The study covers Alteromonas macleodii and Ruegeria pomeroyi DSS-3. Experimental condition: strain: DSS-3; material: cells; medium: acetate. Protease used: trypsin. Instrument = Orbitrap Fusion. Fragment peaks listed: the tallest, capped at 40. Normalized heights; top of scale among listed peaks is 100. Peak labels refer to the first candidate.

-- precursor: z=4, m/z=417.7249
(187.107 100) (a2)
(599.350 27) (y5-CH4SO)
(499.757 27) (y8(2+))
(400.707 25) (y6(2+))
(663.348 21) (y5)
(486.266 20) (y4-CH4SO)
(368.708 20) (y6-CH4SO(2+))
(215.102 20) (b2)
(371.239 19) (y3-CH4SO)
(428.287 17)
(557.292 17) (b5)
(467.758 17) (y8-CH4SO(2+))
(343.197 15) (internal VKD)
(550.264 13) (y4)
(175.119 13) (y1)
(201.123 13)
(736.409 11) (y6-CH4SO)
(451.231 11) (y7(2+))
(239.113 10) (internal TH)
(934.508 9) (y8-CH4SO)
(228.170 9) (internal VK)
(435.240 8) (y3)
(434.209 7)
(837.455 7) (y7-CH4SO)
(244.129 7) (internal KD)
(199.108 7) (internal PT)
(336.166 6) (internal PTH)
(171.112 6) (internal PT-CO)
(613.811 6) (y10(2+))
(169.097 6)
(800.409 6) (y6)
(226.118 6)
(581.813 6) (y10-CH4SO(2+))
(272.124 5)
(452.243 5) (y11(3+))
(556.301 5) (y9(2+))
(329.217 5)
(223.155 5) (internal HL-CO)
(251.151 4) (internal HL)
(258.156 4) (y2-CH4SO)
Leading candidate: DVVKDLPTHLDLM(+15.99)R [99%]
PTMs: oxidation on M13
Calculated monoisotopic mass: 1666.8712 Da
Error: -0.4 ppm
Backbone bonds with an ion: 11 of 13
Source protein: Large ribosomal subunit protein bL25 (rplY, Q5LV90)
Protein's organism: Ruegeria pomeroyi
Measured neutral mass: 1666.870 Da